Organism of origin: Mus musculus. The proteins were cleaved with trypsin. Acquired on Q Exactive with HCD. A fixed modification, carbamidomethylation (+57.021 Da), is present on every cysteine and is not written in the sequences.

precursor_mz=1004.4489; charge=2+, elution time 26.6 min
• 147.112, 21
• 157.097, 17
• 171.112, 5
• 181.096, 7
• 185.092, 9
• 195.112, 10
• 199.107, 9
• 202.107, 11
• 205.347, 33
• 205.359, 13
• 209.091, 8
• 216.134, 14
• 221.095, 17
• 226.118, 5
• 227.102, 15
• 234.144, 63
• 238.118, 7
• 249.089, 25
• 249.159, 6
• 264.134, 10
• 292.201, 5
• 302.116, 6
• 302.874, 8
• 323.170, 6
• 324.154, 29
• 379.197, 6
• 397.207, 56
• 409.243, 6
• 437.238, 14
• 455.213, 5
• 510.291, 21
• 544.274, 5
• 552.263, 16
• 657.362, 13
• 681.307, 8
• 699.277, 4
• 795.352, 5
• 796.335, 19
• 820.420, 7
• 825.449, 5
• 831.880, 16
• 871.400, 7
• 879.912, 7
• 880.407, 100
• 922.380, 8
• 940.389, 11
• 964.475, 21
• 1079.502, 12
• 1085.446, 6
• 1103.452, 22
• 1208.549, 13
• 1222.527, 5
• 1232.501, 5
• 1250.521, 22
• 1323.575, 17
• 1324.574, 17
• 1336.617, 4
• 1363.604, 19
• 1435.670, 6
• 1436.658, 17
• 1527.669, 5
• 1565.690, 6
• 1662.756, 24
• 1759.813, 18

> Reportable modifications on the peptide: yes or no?
Yes, the following: formylation on T8.

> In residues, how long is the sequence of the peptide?
17 residues.

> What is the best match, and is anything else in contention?
NTQPIMDT[Formyl]DGSYFIYSK
Est. probability: 0.85
Other candidates: other (0.15)

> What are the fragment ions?
147.112: y1
216.134: y2-H2O
234.144: y2
379.197: y3-H2O
397.207: y3
510.291: y4
657.362: y5
820.420: y6
964.475: y8
1079.502: y9
1208.549: y10
1323.575: y11
1324.574: y11 isotope

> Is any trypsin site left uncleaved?
It has none.

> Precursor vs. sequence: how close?
The expected m/z is 1004.4539, making the error -4.9 ppm.

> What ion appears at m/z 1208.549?
That peak, m/z 1208.549, is y10: the last 10 residues (TDGSYFIYSK), charge 1+.